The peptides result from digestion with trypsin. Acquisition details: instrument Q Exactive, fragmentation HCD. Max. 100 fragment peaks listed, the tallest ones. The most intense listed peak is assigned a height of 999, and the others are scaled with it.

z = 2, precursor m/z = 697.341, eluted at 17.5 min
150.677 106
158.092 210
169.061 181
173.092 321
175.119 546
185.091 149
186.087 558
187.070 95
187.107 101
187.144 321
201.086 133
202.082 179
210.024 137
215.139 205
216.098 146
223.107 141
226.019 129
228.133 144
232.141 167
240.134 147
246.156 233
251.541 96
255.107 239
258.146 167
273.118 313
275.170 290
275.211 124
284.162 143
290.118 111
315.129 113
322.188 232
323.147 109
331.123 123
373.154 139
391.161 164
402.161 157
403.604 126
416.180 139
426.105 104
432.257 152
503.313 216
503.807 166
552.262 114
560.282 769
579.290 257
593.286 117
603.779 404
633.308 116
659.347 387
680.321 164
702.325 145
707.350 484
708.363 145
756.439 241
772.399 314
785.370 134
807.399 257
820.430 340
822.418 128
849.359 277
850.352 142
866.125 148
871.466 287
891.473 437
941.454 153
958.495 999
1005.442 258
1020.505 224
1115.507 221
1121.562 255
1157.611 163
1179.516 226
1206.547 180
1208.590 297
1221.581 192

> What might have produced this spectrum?
TASNEAIQM(+15.99)SIGR
ID confidence: 99%

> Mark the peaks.
175.119,y1
707.350,y6
891.473,y8
820.430,y7
173.092,b2
579.290,y5
756.439,y7-CH4SO
1020.505,y9
158.092,y1-NH3
1221.581,y11
232.141,y2
432.257,y4

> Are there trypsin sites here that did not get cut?
No, none.